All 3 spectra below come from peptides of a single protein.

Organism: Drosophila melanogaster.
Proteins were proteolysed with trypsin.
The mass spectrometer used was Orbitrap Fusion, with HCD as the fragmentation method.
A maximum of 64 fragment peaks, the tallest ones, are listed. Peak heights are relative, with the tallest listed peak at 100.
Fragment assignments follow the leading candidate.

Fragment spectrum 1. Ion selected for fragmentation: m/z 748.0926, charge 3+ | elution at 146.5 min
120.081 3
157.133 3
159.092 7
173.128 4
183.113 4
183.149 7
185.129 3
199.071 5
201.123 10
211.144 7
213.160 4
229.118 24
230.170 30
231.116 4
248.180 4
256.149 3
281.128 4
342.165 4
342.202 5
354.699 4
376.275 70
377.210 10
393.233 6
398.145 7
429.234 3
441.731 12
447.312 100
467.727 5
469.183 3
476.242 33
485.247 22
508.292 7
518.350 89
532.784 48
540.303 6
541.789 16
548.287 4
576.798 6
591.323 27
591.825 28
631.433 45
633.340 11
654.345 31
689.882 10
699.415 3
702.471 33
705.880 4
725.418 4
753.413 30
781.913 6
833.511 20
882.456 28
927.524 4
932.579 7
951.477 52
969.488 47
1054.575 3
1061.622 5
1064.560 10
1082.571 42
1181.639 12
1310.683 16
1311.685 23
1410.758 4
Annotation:
m/z 120.081: Imm-F
m/z 157.133: int. AL-CO
m/z 173.128: int. SL-CO
m/z 183.113: int. SL-H2O
m/z 185.129: int. AL
m/z 201.123: int. SL
m/z 213.160: int. LV
m/z 229.118: int. VE
m/z 230.170: whole tag
m/z 231.116: int. VM
m/z 342.202: int. LVE
m/z 376.275: y_1
m/z 393.233: b_1
m/z 429.234: int. VESL
m/z 447.312: y_2
m/z 518.350: y_3
m/z 540.303: b_2
m/z 631.433: y_4
m/z 654.345: b_3
m/z 702.471: y_5
m/z 725.418: a_4
m/z 753.413: b_4
m/z 833.511: y_6
m/z 882.456: b_5
m/z 932.579: y_7
m/z 951.477: b_6-H2O
m/z 969.488: b_6
m/z 1054.575: a_7
m/z 1061.622: y_8
m/z 1064.560: b_7-H2O
m/z 1082.571: b_7
m/z 1181.639: b_8
m/z 1310.683: b_9
m/z 1311.685: b_9 isotope
Best hit: (tmt)-YFNVESLVEVMALAAK(tmt)
Probability correct: 99%

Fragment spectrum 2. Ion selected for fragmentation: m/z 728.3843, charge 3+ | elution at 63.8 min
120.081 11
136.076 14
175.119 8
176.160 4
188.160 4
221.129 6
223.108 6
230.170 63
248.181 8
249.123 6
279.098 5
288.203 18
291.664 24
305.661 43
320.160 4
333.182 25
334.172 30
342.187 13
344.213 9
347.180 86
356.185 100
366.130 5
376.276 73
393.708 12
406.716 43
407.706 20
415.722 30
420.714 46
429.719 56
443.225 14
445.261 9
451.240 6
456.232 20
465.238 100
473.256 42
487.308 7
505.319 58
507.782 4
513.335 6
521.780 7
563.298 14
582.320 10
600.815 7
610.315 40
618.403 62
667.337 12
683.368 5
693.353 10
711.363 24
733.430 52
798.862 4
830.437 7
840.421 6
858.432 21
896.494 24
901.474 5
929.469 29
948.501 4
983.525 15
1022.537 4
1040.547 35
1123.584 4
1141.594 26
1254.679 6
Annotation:
m/z 120.081: Imm-F
m/z 136.076: Imm-Y
m/z 221.129: int. TF-CO
m/z 230.170: whole tag
m/z 249.123: int. TF
m/z 279.098: int. YD
m/z 305.661: b_3²⁺
m/z 320.160: int. TFA
m/z 344.213: b_1
m/z 347.180: b_4-H2O²⁺
m/z 356.185: b_4²⁺
m/z 366.130: int. SYD
m/z 376.276: y_1
m/z 420.714: b_5-H2O²⁺
m/z 429.719: b_5²⁺
m/z 445.261: a_2
m/z 456.232: b_2-NH3
m/z 465.238: b_6²⁺
m/z 473.256: b_2
m/z 487.308: y_2-H2O
m/z 505.319: y_2
m/z 521.780: b_7²⁺
m/z 563.298: b_8-H2O²⁺
m/z 582.320: a_3
m/z 600.815: b_9²⁺
m/z 610.315: b_3
m/z 618.403: y_3
m/z 683.368: a_4
m/z 693.353: b_4-H2O
m/z 711.363: b_4
m/z 733.430: y_4
m/z 830.437: a_5
m/z 840.421: b_5-H2O
m/z 858.432: b_5
m/z 896.494: y_5
m/z 901.474: a_6
m/z 929.469: b_6
m/z 983.525: y_6
m/z 1022.537: y_7-H2O
m/z 1040.547: y_7
m/z 1123.584: y_8-H2O
m/z 1141.594: y_8
m/z 1254.679: y_9
Best hit: (tmt)-NEHTFALTGSYDLEK(tmt)
Probability correct: 99%

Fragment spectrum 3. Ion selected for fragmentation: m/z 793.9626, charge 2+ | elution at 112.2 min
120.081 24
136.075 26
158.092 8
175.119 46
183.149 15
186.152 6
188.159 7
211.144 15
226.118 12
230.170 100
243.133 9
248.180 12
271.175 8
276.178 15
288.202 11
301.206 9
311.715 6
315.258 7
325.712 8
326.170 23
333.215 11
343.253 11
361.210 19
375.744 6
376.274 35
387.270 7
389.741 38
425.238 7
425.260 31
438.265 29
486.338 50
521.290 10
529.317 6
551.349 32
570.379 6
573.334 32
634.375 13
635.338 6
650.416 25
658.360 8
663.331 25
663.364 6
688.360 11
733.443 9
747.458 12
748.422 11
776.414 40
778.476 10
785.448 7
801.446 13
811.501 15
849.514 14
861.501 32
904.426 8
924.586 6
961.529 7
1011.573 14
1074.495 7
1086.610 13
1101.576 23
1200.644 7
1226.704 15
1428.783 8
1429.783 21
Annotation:
m/z 158.092: y_1-NH3
m/z 175.119: y_1
m/z 230.170: whole tag
m/z 271.175: y_2-NH3
m/z 288.202: y_2
m/z 326.170: int. PID
m/z 333.215: a_1
m/z 361.210: b_1
m/z 387.270: y_3
m/z 425.238: int. PIDV
m/z 486.338: y_4
m/z 635.338: a_4
m/z 663.331: b_4
m/z 748.422: a_5
m/z 776.414: b_5
m/z 785.448: precursor-NH3²⁺
m/z 811.501: y_7
m/z 924.586: y_8
m/z 1101.576: b_8
m/z 1200.644: b_9
m/z 1226.704: y_11
Best hit: (tmt)-MTNSLPIDVVLR
Probability correct: 99%

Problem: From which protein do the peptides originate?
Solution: Apolipoprotein lipid transfer particle (Apoltp, Q7KTG2).